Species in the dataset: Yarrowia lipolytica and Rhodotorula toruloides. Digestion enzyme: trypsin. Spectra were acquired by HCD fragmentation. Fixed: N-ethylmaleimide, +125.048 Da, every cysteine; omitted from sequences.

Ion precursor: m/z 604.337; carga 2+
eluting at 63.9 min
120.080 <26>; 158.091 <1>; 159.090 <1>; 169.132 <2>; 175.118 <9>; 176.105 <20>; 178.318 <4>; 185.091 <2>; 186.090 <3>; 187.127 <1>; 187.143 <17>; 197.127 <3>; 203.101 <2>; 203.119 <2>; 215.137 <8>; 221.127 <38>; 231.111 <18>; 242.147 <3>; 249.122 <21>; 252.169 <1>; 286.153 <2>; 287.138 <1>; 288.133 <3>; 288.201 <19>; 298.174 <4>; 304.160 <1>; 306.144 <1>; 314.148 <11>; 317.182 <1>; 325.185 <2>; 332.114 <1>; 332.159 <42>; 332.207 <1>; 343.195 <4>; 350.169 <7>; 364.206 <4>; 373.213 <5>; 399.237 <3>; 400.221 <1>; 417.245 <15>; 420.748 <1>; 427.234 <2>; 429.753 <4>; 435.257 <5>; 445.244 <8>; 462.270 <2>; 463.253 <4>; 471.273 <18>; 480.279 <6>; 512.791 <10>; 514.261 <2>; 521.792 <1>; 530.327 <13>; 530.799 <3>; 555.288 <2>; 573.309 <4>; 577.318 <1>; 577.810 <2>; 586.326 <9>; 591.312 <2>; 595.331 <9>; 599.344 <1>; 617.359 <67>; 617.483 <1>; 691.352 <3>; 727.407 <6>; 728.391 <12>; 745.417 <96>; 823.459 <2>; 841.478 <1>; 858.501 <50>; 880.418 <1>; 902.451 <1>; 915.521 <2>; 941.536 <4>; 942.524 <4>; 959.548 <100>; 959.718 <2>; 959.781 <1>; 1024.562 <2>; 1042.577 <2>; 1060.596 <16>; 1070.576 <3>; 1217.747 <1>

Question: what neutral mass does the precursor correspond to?
The expression (m/z − 1.00728) × 2 evaluates to 1206.659 Da.

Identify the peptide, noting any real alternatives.
1) FTTLQSLEIR, 99%

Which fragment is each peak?
- 175.118: y1
- 288.201: y2
- 417.245: y3
- 530.327: y4
- 617.359: y5
- 745.417: y6
- 373.213: y6(2+)
- 858.501: y7
- 429.753: y7(2+)
- 959.548: y8
- 480.279: y8(2+)
- 1060.596: y9
- 530.799: y9(2+)
- 249.122: b2
- 350.169: b3
- 463.253: b4
- 591.312: b5
- 158.091: y1-NH3
- 399.237: y3-H2O
- 400.221: y3-NH3
- 599.344: y5-H2O
- 727.407: y6-H2O
- 728.391: y6-NH3
- 364.206: y6-H2O(2+)
- 841.478: y7-NH3
- 420.748: y7-H2O(2+)
- 941.536: y8-H2O
- 942.524: y8-NH3
- 471.273: y8-H2O(2+)
- 1042.577: y9-H2O
- 521.792: y9-H2O(2+)
- 231.111: b2-H2O
- 332.159: b3-H2O
- 445.244: b4-H2O
- 902.451: b8-H2O
- 221.127: a2
- 435.257: a4
- 595.331: precursor-H2O(2+)
- 185.091: int. TT-H2O
- 187.143: int. TL-CO
- 197.127: int. TL-H2O
- 203.101: int. TT
- 215.137: int. TL
- 242.147: int. LQ
- 325.185: int. TLQ-H2O
- 343.195: int. TLQ
- 120.080: immonium F

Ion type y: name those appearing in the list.
y1, y2, y3, y4, y5, y6, y7, y8 and y9.